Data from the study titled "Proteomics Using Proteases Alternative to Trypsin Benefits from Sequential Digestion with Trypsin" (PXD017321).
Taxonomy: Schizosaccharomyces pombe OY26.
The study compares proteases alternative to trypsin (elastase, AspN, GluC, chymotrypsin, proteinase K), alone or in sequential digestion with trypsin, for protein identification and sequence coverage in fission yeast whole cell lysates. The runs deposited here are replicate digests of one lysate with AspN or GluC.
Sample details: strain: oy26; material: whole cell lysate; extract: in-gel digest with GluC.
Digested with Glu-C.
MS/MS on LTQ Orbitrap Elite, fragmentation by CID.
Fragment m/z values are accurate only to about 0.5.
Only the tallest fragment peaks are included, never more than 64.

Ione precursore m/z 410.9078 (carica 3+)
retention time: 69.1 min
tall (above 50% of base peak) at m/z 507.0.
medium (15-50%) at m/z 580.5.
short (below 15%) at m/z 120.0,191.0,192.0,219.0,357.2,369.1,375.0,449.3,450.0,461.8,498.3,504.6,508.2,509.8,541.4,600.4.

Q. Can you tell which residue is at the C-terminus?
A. E = glutamate.

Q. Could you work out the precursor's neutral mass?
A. 1229.702 Da, which is the difference m/z − 1.00728 multiplied by 3.

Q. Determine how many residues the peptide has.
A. Residue count: 11.

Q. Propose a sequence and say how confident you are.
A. AFDALIVKKPE
Match confidence: confident

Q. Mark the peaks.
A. y9²⁺ (507.0), y10²⁺ (580.5), a2 (191.0), y8²⁺ (449.3), imm(F) (120.0), b2 (219.0), y5 (600.4)

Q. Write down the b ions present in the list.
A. b2.

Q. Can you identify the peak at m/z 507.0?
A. Peak m/z 507.0 -> y9²⁺: the last 9 residues (DALIVKKPE), charge 2+.

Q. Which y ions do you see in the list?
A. y5, y8, y9 and y10.

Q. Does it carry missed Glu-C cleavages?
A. It has none.